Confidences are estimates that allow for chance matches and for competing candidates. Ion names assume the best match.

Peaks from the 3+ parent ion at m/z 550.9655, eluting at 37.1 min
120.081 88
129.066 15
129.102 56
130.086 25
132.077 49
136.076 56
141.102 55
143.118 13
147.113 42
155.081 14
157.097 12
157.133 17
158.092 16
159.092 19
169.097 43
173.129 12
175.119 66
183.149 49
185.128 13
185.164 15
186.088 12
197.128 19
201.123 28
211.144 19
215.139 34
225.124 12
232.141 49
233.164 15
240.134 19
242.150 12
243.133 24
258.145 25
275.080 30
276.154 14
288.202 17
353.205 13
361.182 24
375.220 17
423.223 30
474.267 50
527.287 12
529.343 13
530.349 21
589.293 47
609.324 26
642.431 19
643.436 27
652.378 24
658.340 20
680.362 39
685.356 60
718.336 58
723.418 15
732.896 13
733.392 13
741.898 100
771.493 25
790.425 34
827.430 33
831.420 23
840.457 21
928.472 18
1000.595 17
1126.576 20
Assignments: y1 175.119, y2 232.141, y3 361.182, y4 474.267, y5 589.293, y6 718.336, y7 831.420, y8 928.472, y10 1126.576, y12++ 685.356, y13++ 741.898, y14++ 790.425, y14+++ 527.287, b2 169.097, b7 723.418, y1-NH3 158.092, y13-H2O++ 732.896, y13-NH3++ 733.392, b7-H2O++ 353.205, a2 141.102, int PLSRPT 652.378
Best match: APLSRPTPLEDLEGR
Confidence in the match: 99%
PTMs: none
Calculated mass: 1649.8737 Da
Error: +0.6 ppm
Matched intensity: 41%
Source protein: Envoplakin (EVPL, Q92817)
Precursor neutral mass: 1649.875 Da

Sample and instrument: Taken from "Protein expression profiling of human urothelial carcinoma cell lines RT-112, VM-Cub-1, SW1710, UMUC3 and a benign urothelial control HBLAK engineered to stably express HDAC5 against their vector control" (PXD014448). The sample was sourced from Homo sapiens. Sample details: strain: RT-112; material: cultured cells; genotype: empty vector control; health: urothelial carcinoma; medium: DMEM GlutaMAX with 10% fetal calf serum. The proteins were cleaved with trypsin. Acquired on Q Exactive with HCD.